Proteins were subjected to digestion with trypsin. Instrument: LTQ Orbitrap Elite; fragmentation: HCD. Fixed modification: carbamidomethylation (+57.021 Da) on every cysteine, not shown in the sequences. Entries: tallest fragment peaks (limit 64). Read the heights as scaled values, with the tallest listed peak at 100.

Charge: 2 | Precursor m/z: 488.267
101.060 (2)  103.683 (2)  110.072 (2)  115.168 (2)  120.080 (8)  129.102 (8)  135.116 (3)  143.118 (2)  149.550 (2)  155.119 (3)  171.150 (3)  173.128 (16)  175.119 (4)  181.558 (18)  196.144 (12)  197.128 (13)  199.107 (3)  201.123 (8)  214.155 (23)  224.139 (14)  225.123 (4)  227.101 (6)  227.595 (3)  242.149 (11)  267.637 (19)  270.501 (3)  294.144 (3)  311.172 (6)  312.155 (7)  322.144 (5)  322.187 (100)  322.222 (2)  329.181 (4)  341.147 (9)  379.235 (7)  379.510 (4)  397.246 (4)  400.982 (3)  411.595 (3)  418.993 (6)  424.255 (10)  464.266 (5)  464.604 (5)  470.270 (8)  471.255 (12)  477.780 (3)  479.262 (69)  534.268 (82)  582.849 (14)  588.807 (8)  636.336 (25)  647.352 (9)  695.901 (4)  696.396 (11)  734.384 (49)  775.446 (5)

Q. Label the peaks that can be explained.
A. 175.119 (y1) | 322.187 (y2) | 534.268 (y4) | 267.637 (y4²⁺) | 647.352 (y5) | 734.384 (y6) | 242.149 (b2) | 329.181 (b3) | 224.139 (b2-H2O) | 225.123 (b2-NH3) | 311.172 (b3-H2O) | 312.155 (b3-NH3) | 424.255 (b4-H2O) | 636.336 (b6-H2O) | 214.155 (a2) | 479.262 (precursor-H2O²⁺) | 173.128 (internal-LS-CO) | 201.123 (internal-LS) | 120.080 (imm F)

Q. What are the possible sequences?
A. {"QLSLPDFR": 0.98}

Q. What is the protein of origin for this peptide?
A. Pescadillo homolog (Pes1, Q9EQ61), residues 28 to 35.